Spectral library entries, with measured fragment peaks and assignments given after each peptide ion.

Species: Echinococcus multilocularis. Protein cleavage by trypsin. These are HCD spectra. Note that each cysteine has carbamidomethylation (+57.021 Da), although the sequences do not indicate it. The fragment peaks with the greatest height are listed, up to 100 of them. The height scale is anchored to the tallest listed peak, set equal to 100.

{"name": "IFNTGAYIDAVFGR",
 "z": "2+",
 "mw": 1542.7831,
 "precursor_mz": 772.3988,
 "productMz": [110.071,112.087,120.071,120.081,129.102,130.087,136.076,143.081,143.117,155.081,158.092,159.075,169.133,170.092,171.076,173.128,175.119,188.103,197.128,198.087,199.180,201.123,212.103,216.097,217.098,226.153,230.114,232.140,233.138,233.165,249.159,254.149,255.109,261.159,262.118,268.165,273.119,276.166,292.128,299.134,302.642,325.221,326.144,327.130,330.179,339.239,344.156,347.204,353.217,360.224,362.181,367.233,375.202,379.208,402.173,431.224,446.206,462.227,463.224,473.214,474.198,478.276,490.190,500.281,549.315,559.287,575.307,576.303,610.801,613.367,620.374,633.319,664.341,704.356,707.349,714.410,719.439,740.265,750.339,777.427,791.392,866.504,940.487,976.466,1011.525,1013.501,1033.493,1068.547,1103.507,1120.521,1169.595,1171.579,1233.593,1265.608,1266.612,1267.580,1283.637,1380.653,1430.722,1431.688],
 "y": [6,3,4,100,5,3,17,3,3,4,5,3,7,3,6,16,16,10,8,4,3,6,4,23,5,3,4,10,3,65,3,7,4,31,14,16,7,3,4,3,19,3,4,5,3,6,8,10,7,4,6,10,8,21,3,3,4,6,3,3,6,8,5,3,63,3,7,4,3,3,10,3,37,6,3,7,11,3,4,38,11,5,61,7,25,3,18,66,3,19,30,3,5,5,9,3,34,3,4,3],
 "ann": ["","imm(R-NH3)","","imm(F)","","","imm(Y)","","","","y_1-NH3","internal TG","","","","","y_1","internal NT-CO","","internal NT-H2O","","","internal TGA-H2O","internal NT","","","internal TGA","y_2","","a_2","","","internal NTG-H2O","b_2","internal FN","","internal NTG","","internal GAY","","","","","","","","internal NTGA","a_3","","","y_3-NH3","","b_3","y_3","","","","","","","","y_4","","","y_5","","","","","","","y_12-H2O++","y_6","","y_13-NH3++","","","","b_7-NH3","y_7","","","y_8","","y_9","","","y_10","","","y_11","","","","y_12-NH3","","y_12","","",""]}
Confidence in the match: 99%

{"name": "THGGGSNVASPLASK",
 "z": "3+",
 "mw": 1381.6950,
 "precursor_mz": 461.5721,
 "productMz": [101.072,104.054,110.072,116.071,120.081,129.102,130.086,131.081,136.076,141.102,147.113,149.045,157.061,157.097,159.076,167.094,169.097,171.113,173.129,175.119,183.112,183.149,185.092,195.087,201.124,211.120,211.144,216.136,216.781,222.086,234.144,238.118,239.114,258.162,280.164,282.180,287.170,288.612,294.652,296.135,297.125,298.176,301.679,302.663,305.181,306.129,315.143,324.148,333.154,333.650,341.018,341.220,344.195,351.204,352.190,355.663,359.028,369.214,377.218,384.213,387.225,410.177,410.233,418.265,421.612,422.240,429.088,440.251,452.240,456.246,477.242,479.198,497.210,497.297,515.318,558.201,566.228,567.252,577.331,583.260,584.343,588.294,592.275,593.244,602.350,611.253,634.352,655.380,673.388,692.311,706.361,710.316,721.385,772.418,778.331,808.417,822.382],
 "y": [4,3,9,3,3,25,10,4,4,6,12,3,3,8,5,3,6,3,18,14,9,17,4,10,12,4,14,5,24,3,23,7,40,18,8,15,3,4,4,8,8,12,4,9,31,4,3,5,8,3,5,5,3,6,6,3,24,18,6,4,3,10,3,8,3,6,9,8,4,4,5,15,14,5,42,4,5,4,4,9,5,6,5,30,39,100,6,10,46,3,5,17,34,3,3,40,4],
 "ann": ["","","imm(H)","","","y_1-H2O","y_1-NH3","internal AS-CO","","","y_1","","","internal SP-CO","internal AS","internal HG-CO","","internal VA","","","","internal PL-CO","internal SP","internal HG","y_4-NH3++","a_2","internal PL","y_2-H2O","","","y_2","","b_2","y_5++","internal SPL-H2O","internal PLA","y_3-H2O","","","b_3","b_7-H2O++","internal SPL","y_6++","","y_3","b_7++","","","","","","","","","","b_8++","","internal ASPL","","","","b_5","","y_4","","","","","","","","b_6-H2O","b_6","","y_5","","","","","a_7","y_6-H2O","","","b_7-H2O","y_6","b_7","","y_7-H2O","y_7","b_8-H2O","","b_8","","","","",""]}
Confidence in the match: 99%

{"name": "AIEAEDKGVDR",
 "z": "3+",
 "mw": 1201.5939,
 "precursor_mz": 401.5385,
 "productMz": [84.045,84.081,86.097,101.071,102.055,110.072,112.087,116.071,120.081,129.066,129.092,129.102,129.113,130.049,130.087,136.075,141.066,143.117,147.113,155.081,157.110,157.133,157.148,158.092,159.076,159.113,171.077,173.092,175.119,183.076,185.129,187.072,189.087,199.071,201.087,201.123,209.092,215.139,216.372,216.399,217.082,226.118,229.640,230.077,230.114,244.129,244.165,253.165,256.095,258.107,258.144,273.118,275.207,279.154,286.185,287.669,290.146,292.174,302.658,303.213,309.188,312.119,345.181,364.707,417.229,417.725,429.209,431.703,445.220,446.234,458.216,458.277,467.224,469.225,472.740,481.751,486.266,489.274,491.730,500.737,501.245,502.742,509.747,510.253,514.758,530.340,545.776,574.332,575.326,599.355,600.346,603.348,617.374,687.315,689.356,705.351,746.417,818.395,828.413,833.446],
 "y": [12,28,100,3,22,8,3,2,6,6,2,36,2,4,7,3,6,2,8,7,3,55,3,2,9,2,2,8,27,5,11,9,4,4,4,2,2,2,6,4,5,4,2,4,2,4,2,2,2,2,3,2,3,2,3,3,5,3,5,2,2,2,4,3,7,2,2,5,7,25,3,2,6,2,3,2,12,2,2,11,7,2,6,9,2,3,5,9,2,3,3,3,14,3,9,2,6,5,2,14],
 "ann": ["imm(E-H2O)","imm(K-NH3)","imm(L/I)","","imm(E)","","imm(R-NH3)","","","","","","imm(R)","","","","","","","","y_1-H2O","a_2","","y_1-NH3","","","","internal EA-CO","y_1","internal EA-H2O","b_2","","","","internal EA","","","","","","","","","","","internal DK","","","","","","y_2-NH3","","y_5-NH3++","","y_5++","y_2","","","","","","y_6++","","","","y_4-NH3","","y_8++","y_4","","","","","","","","","","y_9-H2O++","","","y_9++","","","","","y_5","","","","","","","y_6","","","y_7","",""]}
Confidence in the match: 99%